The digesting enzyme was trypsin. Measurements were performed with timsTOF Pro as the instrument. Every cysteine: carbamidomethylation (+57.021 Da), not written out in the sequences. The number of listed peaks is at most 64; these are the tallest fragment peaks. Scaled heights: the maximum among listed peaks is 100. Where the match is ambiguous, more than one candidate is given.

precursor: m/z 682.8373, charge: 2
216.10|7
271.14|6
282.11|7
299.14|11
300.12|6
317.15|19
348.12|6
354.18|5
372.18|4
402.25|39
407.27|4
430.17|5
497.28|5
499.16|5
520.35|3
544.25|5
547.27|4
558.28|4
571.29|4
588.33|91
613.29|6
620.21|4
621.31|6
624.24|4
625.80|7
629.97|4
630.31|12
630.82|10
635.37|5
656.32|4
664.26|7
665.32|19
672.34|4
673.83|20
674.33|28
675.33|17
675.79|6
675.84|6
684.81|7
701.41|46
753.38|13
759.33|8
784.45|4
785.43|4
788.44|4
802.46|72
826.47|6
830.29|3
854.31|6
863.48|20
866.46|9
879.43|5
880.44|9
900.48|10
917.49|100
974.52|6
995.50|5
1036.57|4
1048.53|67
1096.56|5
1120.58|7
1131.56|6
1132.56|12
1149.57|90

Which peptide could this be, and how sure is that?
SQTMDTLWNLR (very high)

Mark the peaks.
- b2, 216.10
- b3-H2O, 299.14
- b3-NH3, 300.12
- b3, 317.15
- internal TMD, 348.12
- y3, 402.25
- b4-H2O, 430.17
- y4, 588.33
- y10-H2O²⁺, 630.31
- b6, 664.26
- precursor-H2O²⁺, 673.83
- precursor-H2O²⁺+i, 674.33
- y5, 701.41
- b7-H2O, 759.33
- y6-H2O, 784.45
- y6-NH3, 785.43
- y6, 802.46
- y7, 917.49
- y8, 1048.53
- y9-H2O, 1131.56
- y9-NH3, 1132.56
- y9, 1149.57